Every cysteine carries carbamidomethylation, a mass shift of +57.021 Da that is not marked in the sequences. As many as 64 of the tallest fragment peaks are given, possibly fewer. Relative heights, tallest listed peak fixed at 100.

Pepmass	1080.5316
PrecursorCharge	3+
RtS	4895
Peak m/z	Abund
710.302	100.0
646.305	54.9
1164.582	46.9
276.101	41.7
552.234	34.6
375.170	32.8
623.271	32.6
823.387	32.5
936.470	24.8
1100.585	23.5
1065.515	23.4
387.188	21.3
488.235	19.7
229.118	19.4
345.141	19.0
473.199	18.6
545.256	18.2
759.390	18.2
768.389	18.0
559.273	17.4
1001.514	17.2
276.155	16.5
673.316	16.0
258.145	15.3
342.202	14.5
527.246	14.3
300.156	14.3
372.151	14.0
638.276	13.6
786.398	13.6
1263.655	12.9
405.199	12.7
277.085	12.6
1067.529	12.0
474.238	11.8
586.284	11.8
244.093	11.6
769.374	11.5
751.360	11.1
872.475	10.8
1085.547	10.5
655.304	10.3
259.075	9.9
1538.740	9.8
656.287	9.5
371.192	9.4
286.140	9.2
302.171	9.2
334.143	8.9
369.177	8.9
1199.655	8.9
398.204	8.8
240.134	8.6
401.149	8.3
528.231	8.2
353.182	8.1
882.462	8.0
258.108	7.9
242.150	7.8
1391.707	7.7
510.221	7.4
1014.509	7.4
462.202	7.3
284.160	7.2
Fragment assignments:
- y2 +EK, 276.155
- y3 +E, 405.199
- y4 +M(ox), 552.234
- y5 +A, 623.271
- y6 +S, 710.302
- y7 +I, 823.387
- y8 +L, 936.470
- y9 +E, 1065.515
- y10 +V, 1164.582
- y11 +V, 1263.655
- y12 +Q, 1391.707
- y13 +M(ox), 1538.740
- b3 +SIT, 302.171
- b5 +NE, 545.256
- b6 +Q, 673.316
- b7 +I, 786.398
- b9 +LD, 1014.509
- b10 +A, 1085.547
- y2-H2O, 258.145
- y3-H2O, 387.188
- y4-CH4SO, 488.235
- y5-CH4SO, 559.273
- y6-CH4SO, 646.305
- y7-CH4SO, 759.390
- y8-CH4SO, 872.475
- y9-CH4SO, 1001.514
- y10-CH4SO, 1100.585
- y11-CH4SO, 1199.655
- b3-H2O, 284.160
- b4-H2O, 398.204
- b5-H2O, 527.246
- b5-NH3, 528.231
- b6-H2O, 655.304
- b6-NH3, 656.287
- b7-H2O, 768.389
- b7-NH3, 769.374
- b8-NH3, 882.462
- b10-H2O, 1067.529
- int LD, 229.118
- int QI, 242.150
- int NE, 244.093
- int EQ, 258.108
- int M(ox)E-H2O, 259.075
- int M(ox)Q, 276.101
- int M(ox)E, 277.085
- int DAV, 286.140
- int LDA, 300.156
- int SVM(ox), 334.143
- int ILD, 342.202
- int TNE, 345.141
- int EQI-H2O, 353.182
- int EQI, 371.192
- int NEQ, 372.151
- int VM(ox)Q, 375.170
- int SVM(ox)Q, 462.202
- int TNEQ, 473.199
- int VM(ox)QV, 474.238
Putative peptide: SITNEQILDAVAEMSVM(ox)QVVELISAM(ox)EEK 90%; or SITNEQILDAVAEM(ox)SVMQVVELISAM(ox)EEK 5%
Molecular formula: C136H231N33O51S3 | Theoretical neutral mass: 3238.5659 Da | Cleavages seen: 18 of 28 | Organism: Vibrio anguillarum | Stretches of unproven order: S1-T3, N4-E5, L8-D9, V11-V16, E28-K29

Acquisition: Sample from Vibrio anguillarum. Enzymatic digestion was performed using trypsin. MS2 spectra: HCD, acquired on Q Exactive.